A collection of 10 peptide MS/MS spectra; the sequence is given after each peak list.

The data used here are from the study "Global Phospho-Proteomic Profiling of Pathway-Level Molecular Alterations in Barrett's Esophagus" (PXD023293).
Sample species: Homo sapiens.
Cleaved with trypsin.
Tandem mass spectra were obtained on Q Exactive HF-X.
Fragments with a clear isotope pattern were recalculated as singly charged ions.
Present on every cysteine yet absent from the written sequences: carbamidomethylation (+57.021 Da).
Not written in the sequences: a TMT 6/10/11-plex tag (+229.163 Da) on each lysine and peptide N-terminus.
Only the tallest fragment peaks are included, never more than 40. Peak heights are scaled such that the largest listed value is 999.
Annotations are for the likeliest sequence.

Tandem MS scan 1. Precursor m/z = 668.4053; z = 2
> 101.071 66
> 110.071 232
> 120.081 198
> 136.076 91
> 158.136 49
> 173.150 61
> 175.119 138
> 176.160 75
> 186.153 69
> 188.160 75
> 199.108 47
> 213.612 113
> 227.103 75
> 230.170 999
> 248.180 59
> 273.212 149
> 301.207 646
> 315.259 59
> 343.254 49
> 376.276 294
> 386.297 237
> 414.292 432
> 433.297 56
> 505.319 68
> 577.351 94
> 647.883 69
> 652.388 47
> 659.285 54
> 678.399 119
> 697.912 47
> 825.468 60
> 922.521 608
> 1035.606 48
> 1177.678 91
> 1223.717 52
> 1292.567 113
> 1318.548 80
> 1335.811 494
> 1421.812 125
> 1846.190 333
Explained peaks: Imm-F = 120.081, whole tag = 230.170, a_1 = 273.212, b_1 = 301.207, y_1 = 376.276, a_2 = 386.297, b_2 = 414.292, y_2 = 433.297, y_4 = 577.351, y_5 = 678.399, y_6 = 825.468, y_7 = 922.521, y_8 = 1035.606, p = 1335.811
Candidate sequences: {"AIPFTGSGK": "99%"}
Formula: C56[13C]8H104N12[15N]2O16
Intensity explained: 66%
Cleavages seen: 7 of 8
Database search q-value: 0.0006
Neutral mass: 1334.796 Da

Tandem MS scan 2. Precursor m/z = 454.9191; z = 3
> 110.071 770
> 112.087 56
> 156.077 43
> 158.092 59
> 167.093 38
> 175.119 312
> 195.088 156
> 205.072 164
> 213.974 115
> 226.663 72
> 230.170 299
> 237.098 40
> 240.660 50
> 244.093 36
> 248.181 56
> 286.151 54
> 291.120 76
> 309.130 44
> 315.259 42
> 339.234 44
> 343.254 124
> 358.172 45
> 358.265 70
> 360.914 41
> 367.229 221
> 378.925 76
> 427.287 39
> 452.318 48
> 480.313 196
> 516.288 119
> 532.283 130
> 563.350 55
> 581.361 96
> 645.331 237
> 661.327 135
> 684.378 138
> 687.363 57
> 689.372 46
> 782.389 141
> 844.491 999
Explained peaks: Imm-H = 110.071, Imm-R-NH3 = 112.087, y_1-NH3 = 158.092, y_1 = 175.119, whole tag = 230.170, b_2 2+ = 240.660, int. EN = 244.093, y_2-NH3 = 286.151, a_1 = 339.234, b_1 = 367.229, a_2 = 452.318, b_2 = 480.313, y_4 = 516.288, b_3-H2O = 563.350, b_3 = 581.361, y_5 = 645.331, y_6 = 782.389
Candidate sequences: {"HLTHENVQR": "99%"}
Formula: C55[13C]4H96N19[15N]O17
Intensity explained: 50%
Cleavages seen: 6 of 8
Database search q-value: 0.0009
Neutral mass: 1361.735 Da

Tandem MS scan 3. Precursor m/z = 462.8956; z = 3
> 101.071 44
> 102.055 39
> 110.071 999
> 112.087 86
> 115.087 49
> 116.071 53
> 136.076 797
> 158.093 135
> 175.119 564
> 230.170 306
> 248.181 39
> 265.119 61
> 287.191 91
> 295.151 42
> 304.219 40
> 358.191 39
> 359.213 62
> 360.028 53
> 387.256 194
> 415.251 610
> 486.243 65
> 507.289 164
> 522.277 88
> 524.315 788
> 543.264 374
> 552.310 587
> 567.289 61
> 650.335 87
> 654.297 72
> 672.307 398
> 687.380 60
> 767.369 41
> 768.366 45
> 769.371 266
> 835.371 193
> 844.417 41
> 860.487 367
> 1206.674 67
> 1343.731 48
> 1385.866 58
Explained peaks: Imm-Q = 101.071, Imm-E = 102.055, Imm-H = 110.071, Imm-R-NH3 = 112.087, Imm-Y = 136.076, y_1-NH3 = 158.093, y_1 = 175.119, whole tag = 230.170, b_1 = 287.191, y_2-NH3 = 295.151, b_4 2+ = 358.191, a_2 = 387.256, b_2 = 415.251, y_4 = 486.243, a_3 = 524.315, y_5 = 543.264, b_3 = 552.310, y_6-H2O = 654.297, y_6 = 672.307, y_7 = 835.371, b_5 = 844.417
Candidate sequences: {"GQHYEGSSHR": "99%"}
Formula: C55[13C]4H88N19[15N]O19
Intensity explained: 79%
Cleavages seen: 7 of 9
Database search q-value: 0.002
Neutral mass: 1385.665 Da

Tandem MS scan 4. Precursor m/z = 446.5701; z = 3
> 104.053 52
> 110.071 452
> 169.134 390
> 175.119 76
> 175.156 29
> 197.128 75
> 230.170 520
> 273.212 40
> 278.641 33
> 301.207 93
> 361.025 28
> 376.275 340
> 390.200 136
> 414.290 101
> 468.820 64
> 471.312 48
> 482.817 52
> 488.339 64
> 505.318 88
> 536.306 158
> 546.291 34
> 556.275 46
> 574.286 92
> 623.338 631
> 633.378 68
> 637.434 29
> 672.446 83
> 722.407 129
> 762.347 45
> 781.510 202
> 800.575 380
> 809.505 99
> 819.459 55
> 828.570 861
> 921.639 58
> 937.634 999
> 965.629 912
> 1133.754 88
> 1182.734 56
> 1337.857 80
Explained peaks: Imm-M = 104.053, whole tag = 230.170, y_1 = 376.275, b_1 = 390.200, y_2 = 505.318, a_3 = 546.291, b_3-H2O = 556.275, b_3 = 574.286, y_4 = 633.378, b_5 = 762.347
Candidate sequences: {"CPSMGAEK": "90%"}
Formula: C50[13C]8H98N12[15N]2O17S2
Intensity explained: 18%
Cleavages seen: 6 of 7
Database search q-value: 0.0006
Neutral mass: 1336.688 Da

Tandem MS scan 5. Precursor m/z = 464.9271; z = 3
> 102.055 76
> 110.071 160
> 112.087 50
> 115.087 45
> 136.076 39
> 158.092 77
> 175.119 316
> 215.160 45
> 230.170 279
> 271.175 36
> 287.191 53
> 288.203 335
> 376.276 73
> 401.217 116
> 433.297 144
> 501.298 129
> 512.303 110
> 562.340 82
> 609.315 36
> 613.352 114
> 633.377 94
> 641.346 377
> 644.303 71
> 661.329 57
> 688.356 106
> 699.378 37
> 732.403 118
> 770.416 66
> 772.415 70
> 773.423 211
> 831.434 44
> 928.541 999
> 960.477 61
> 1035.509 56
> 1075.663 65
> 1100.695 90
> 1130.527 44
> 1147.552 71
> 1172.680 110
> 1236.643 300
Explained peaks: Imm-E = 102.055, Imm-R-NH3 = 112.087, whole tag = 230.170, y_1 = 376.276, y_2 = 433.297, b_2 = 501.298, y_3 = 562.340, y_4 = 633.377, b_3-NH3 = 644.303, b_3 = 661.329, b_5 = 831.434, b_6 = 960.477
Candidate sequences: {"RDCVAEGK": "90%"}
Formula: C52[13C]8H103N15[15N]2O18S
Intensity explained: 22%
Cleavages seen: 6 of 7
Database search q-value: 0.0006
Neutral mass: 1391.759 Da

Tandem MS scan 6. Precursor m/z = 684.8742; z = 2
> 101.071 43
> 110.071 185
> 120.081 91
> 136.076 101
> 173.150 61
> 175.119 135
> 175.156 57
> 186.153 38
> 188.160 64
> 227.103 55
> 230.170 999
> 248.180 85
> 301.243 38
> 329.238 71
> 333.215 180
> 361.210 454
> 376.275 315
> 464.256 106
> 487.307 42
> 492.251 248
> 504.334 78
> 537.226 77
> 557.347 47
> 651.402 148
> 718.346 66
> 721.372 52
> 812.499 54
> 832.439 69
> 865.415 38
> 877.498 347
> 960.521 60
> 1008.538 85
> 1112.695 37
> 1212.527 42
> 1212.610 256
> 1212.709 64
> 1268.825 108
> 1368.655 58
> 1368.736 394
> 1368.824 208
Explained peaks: Imm-Q = 101.071, Imm-F = 120.081, whole tag = 230.170, a_1 = 333.215, b_1 = 361.210, y_1 = 376.275, a_2 = 464.256, y_2-NH3 = 487.307, b_2 = 492.251, y_2 = 504.334, y_3 = 651.402, b_4 = 718.346, b_5 = 865.415, y_5 = 877.498, y_6 = 1008.538, p = 1368.736
Candidate sequences: {"MMPEFQK": "99%"}
Formula: C56[13C]8H103N11[15N]2O15S2
Intensity explained: 64%
Cleavages seen: 5 of 6
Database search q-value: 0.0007
Neutral mass: 1367.734 Da

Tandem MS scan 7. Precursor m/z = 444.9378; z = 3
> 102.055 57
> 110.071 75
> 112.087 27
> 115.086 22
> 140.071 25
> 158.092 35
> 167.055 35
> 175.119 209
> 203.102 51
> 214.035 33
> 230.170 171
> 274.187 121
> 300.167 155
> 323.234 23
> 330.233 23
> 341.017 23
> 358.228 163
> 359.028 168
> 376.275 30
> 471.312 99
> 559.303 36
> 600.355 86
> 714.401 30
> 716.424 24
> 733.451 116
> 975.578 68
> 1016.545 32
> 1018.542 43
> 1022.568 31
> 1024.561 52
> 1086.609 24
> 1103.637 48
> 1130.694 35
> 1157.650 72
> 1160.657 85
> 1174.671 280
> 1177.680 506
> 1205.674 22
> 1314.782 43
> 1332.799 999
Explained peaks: Imm-E = 102.055, Imm-R-NH3 = 112.087, y_1-NH3 = 158.092, y_1 = 175.119, whole tag = 230.170, a_1 = 330.233, b_1 = 358.228, b_2 = 471.312, b_3 = 600.355, b_4 = 714.401, y_4-NH3 = 716.424, y_4 = 733.451, y_6 = 975.578, p = 1332.799
Candidate sequences: {"QLENSKR": "99%"}
Formula: C51[13C]8H103N15[15N]2O17
Intensity explained: 50%
Cleavages seen: 5 of 6
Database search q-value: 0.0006
Neutral mass: 1331.792 Da

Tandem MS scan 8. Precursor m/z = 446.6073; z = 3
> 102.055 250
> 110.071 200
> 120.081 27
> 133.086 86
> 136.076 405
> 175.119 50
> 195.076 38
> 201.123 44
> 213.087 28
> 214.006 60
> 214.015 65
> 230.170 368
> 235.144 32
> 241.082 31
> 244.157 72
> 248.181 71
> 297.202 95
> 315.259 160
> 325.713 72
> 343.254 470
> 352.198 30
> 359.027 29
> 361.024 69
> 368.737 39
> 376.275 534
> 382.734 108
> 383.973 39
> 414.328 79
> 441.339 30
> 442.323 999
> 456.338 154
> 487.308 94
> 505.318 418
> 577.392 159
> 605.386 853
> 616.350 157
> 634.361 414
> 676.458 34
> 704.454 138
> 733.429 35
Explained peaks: Imm-E = 102.055, Imm-Y = 136.076, whole tag = 230.170, y_2-H2O 2+ = 244.157, a_1 = 315.259, b_1 = 343.254, y_1 = 376.275, a_2 = 414.328, b_2 = 442.323, y_2-H2O = 487.308, y_2 = 505.318, a_3 = 577.392, b_3 = 605.386, y_3-H2O = 616.350, y_3 = 634.361, a_4 = 676.458, b_4 = 704.454, y_4 = 733.429
Candidate sequences: {"IVYVEEK": "99%"}
Formula: C57[13C]8H106N10[15N]2O17
Intensity explained: 80%
Cleavages seen: 6 of 6
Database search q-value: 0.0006
Neutral mass: 1336.800 Da

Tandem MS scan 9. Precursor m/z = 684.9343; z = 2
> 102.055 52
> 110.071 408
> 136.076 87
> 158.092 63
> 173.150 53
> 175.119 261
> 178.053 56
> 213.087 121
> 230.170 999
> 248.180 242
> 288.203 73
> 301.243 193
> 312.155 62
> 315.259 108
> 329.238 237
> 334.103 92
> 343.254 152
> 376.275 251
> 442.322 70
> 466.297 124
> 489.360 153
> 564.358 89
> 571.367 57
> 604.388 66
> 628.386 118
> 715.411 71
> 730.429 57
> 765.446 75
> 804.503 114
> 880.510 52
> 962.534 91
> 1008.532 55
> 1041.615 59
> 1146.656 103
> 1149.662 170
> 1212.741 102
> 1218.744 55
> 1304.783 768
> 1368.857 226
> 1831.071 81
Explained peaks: Imm-H = 110.071, whole tag = 230.170, a_1 = 301.243, b_1 = 329.238, y_1 = 376.275, b_2 = 466.297, y_2 = 489.360, y_3 = 604.388, y_5 = 804.503, b_6 = 880.510, p = 1368.857
Candidate sequences: {"VHVTVDLK": "99%"}
Formula: C57[13C]8H111N13[15N]2O16
Intensity explained: 45%
Cleavages seen: 6 of 7
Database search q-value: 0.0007
Neutral mass: 1367.854 Da

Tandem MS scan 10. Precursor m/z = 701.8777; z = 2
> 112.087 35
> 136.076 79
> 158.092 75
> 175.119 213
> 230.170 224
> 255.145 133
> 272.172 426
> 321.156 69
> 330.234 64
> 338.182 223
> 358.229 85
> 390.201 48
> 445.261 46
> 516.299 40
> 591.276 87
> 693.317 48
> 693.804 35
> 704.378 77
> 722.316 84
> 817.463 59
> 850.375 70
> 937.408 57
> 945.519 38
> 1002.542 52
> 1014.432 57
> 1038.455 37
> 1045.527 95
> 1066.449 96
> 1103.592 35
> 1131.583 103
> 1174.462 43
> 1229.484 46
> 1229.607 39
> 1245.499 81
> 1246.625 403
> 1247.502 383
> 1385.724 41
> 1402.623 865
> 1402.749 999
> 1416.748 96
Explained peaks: Imm-R-NH3 = 112.087, y_1-NH3 = 158.092, y_1 = 175.119, whole tag = 230.170, y_2-NH3 = 255.145, y_2 = 272.172, a_1 = 330.234, b_1 = 358.229, b_2 = 445.261, b_3 = 516.299, b_5 = 704.378, b_6 = 817.463, b_7 = 945.519, b_8 = 1002.542, y_10 = 1045.527, a_9 = 1103.592, b_9 = 1131.583, p = 1402.749
Candidate sequences: {"QSASTLQGEPR": "99%"}
Formula: C55[13C]4H100N17[15N]O21
Intensity explained: 48%
Cleavages seen: 9 of 10
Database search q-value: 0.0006
Neutral mass: 1401.741 Da